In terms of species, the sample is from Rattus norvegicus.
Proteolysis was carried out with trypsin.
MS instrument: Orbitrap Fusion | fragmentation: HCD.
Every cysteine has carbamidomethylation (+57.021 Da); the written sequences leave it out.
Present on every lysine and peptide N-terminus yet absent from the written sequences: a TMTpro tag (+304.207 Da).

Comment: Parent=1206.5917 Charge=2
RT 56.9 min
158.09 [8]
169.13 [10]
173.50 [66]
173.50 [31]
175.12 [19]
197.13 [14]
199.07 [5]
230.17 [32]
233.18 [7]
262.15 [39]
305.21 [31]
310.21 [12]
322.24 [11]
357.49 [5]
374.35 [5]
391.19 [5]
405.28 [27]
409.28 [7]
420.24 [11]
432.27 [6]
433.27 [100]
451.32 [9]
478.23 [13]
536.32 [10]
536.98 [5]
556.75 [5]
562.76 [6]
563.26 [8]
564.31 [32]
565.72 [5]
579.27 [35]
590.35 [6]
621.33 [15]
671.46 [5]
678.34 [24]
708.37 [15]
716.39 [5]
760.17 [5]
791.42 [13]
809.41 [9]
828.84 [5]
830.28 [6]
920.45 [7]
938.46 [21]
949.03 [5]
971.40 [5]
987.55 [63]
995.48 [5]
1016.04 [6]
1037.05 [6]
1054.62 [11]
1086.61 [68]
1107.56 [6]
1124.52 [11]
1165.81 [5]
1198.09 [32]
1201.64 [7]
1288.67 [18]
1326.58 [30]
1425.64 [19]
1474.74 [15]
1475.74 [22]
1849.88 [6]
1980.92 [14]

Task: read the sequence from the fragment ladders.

Precursor record: m/z 1206.5917 | charge 2+ | neutral mass 2411.169 Da.

y-ion ladder, read starting at the C-terminus, from H2O plus a proton (19.018):
y1 175.12: +156.10 = R
y2 262.15: +87.03 = S
y3 391.19: +129.04 = E
y4 478.23: +87.04 = S
y5 579.27: +101.04 = T
y6 678.34: +99.07 = V
y7 791.42: +113.08 = L/I
y9 987.55: +196.13 = a gap, perhaps P + V
y10 1086.61: +99.06 = V
y11 1201.64: +115.03 = D
y12 1288.67: +87.03 = S
y(n) 1474.74: +186.07 = a gap, perhaps W, or A + D, or E + G
MH+ exceeds the last y ion by 937.44, corresponding to residues not identified by this step

b-ion series, N-terminus onward, starting at 1.007 (a proton):
b1 433.27: +432.26 = Q with the terminal +304.21
b2 564.31: +131.04 = M
b3 621.33: +57.02 = G
b4 708.37: +87.04 = S
b5 809.41: +101.04 = T
b6 938.46: +129.05 = E
b7 995.48: +57.02 = G
b8 1124.52: +129.04 = E
b10 1326.58: +202.06 = a gap, perhaps A + M, or D + S
b11 1425.64: +99.06 = V

So far the sequence reads QMGSTEGESDV{196.13}LVTSESR, with masses in place of the unread parts. Mass does not tell L from I, so L stands for either.

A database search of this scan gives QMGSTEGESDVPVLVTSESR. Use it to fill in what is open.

- PV: calculated 196.121, observed 196.13
The peptide's calculated mass is 2411.181 Da.

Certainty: almost certain, 99%
Marked peaks: 175.12 is y1; 262.15 is y2; 391.19 is y3; 478.23 is y4; 579.27 is y5; 678.34 is y6; 791.42 is y7; 987.55 is y9; 1086.61 is y10; 1201.64 is y11; 1288.67 is y12; 1474.74 is y14; 433.27 is b1; 564.31 is b2; 621.33 is b3; 708.37 is b4; 809.41 is b5; 938.46 is b6; 995.48 is b7; 1124.52 is b8; 1326.58 is b10; 1425.64 is b11; 158.09 is y1-17; 920.45 is b6-18; 405.28 is a1; 536.32 is a2; 1198.09 is precursor-17^2+; 169.13 is internal VP-28; 197.13 is internal VP; 310.21 is internal PVL; 409.28 is internal VPVL; 305.21 is tag ion; 1475.74 is y14 iso1